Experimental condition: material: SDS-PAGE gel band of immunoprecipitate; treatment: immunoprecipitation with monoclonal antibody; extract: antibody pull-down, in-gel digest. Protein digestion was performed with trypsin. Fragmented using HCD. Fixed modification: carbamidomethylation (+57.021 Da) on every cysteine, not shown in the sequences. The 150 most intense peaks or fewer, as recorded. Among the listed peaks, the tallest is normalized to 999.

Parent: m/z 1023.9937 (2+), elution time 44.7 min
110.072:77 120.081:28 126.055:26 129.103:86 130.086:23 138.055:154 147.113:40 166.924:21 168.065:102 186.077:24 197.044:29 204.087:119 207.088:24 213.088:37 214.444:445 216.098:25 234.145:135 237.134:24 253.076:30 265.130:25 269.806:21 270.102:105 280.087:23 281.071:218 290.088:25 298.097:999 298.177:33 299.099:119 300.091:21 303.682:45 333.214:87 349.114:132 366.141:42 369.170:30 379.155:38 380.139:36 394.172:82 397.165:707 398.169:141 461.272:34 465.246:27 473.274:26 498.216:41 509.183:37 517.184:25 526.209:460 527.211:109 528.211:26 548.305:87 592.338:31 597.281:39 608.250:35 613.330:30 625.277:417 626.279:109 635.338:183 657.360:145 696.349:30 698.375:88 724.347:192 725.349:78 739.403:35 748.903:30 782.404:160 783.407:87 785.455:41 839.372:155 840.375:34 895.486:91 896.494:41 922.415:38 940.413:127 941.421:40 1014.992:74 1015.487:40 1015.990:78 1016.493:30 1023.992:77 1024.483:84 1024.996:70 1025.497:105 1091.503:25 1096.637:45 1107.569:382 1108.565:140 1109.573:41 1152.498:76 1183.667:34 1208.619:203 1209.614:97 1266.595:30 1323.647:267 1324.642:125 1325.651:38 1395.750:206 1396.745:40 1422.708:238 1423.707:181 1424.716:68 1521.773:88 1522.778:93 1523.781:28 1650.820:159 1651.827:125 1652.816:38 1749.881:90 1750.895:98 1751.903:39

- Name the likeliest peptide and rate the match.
  CHVEVVDTPDIFSSQVSK
How sure: near certain
Could also be: none close

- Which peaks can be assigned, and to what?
  298.097: b2, 397.165: b3, 526.209: b4, 625.277: b5, 1107.569: y10, 1323.647: y12, 1422.708: y13, 1208.619: y11, 724.347: b6, 635.338: y6, 1423.707: y13 isotope, 782.404: y7, 1650.820: y15, 839.372: b7, 398.169: b3 isotope, 1108.565: y10 isotope, 234.145: y2, 940.413: b8, 1651.827: y15 isotope, 1324.642: y12 isotope, 299.099: b2 isotope, 527.211: b4 isotope, 626.279: b5 isotope, 270.102: a2, 1750.895: y16 isotope, 1209.614: y11 isotope, 1522.778: y14 isotope, 895.486: y8, 1749.881: y16, 1521.773: y14, 548.305: y5, 783.407: y7 isotope, 333.214: y3, 129.103: y1-H2O, 725.349: b6 isotope, 1015.990: precursor-H2O^2 2nd isotope, 110.072: H immonium, 1023.992: precursor^2, 1152.498: b10, 1014.992: precursor-H2O^2, 1424.716: y13 2nd isotope, 1109.573: y10 2nd isotope, 896.494: y8 isotope, 498.216: a4, 147.113: y1, 941.421: b8 isotope, 1015.487: precursor-H2O^2 isotope, 1751.903: y16 2nd isotope, 597.281: a5, 1325.651: y12 2nd isotope, 922.415: b8-H2O, 379.155: b3-H2O, 1652.816: y15 2nd isotope, 213.088: PD internal, 461.272: y4, 840.375: b7 isotope, 1016.493: precursor-H2O^2 3rd isotope, 696.349: a6, 369.170: a3, 1523.781: y14 2nd isotope, 120.081: F immonium, 465.246: HVEV internal, 528.211: b4 2nd isotope, 216.098: SQ internal, 237.134: HV internal, 130.086: y1-NH3, 280.087: b2-H2O

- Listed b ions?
  b2, b3, b4, b5, b6, b7, b8 and b10.

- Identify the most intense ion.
  The peak at m/z 298.097 is the ion b2, which here means the first 2 residues (CH), charge 1+.

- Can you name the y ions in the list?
  y1, y2, y3, y4, y5, y6, y7, y8, y10, y11, y12, y13, y14, y15 and y16.